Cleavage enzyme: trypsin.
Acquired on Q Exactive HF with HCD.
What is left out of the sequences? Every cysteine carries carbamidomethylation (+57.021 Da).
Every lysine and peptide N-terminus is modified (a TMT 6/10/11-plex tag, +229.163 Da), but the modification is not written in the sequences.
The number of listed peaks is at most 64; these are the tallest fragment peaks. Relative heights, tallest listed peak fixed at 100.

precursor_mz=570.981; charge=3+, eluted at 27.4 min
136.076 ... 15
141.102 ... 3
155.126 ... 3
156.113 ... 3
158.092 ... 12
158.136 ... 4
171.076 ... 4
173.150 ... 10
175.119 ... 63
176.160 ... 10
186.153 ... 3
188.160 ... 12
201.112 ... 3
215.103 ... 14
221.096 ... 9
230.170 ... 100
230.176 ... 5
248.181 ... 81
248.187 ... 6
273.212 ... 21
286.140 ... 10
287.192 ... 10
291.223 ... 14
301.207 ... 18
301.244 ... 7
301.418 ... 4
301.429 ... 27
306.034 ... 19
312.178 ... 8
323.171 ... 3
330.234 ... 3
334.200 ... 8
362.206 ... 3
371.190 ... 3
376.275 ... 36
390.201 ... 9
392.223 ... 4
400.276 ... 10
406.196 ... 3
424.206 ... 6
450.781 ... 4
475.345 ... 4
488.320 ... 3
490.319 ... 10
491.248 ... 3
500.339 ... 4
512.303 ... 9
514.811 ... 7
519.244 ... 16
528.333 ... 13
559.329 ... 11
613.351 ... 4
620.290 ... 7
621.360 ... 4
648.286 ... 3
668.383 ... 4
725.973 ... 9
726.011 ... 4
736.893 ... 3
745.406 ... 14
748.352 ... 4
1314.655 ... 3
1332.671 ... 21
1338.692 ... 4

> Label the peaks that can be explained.
y1-17: 158.092
y1: 175.119
intact tag: 230.170
a1: 362.206
b1: 390.201
y4: 488.320
a2: 491.248
b2: 519.244
a3: 620.290
b3: 648.286

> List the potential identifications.
  CEEM(+15.99)KATVIR | secure, 98%

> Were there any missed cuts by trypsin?
Missed cleavages: 1; C-terminal to K5.

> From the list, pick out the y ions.
y1 and y4.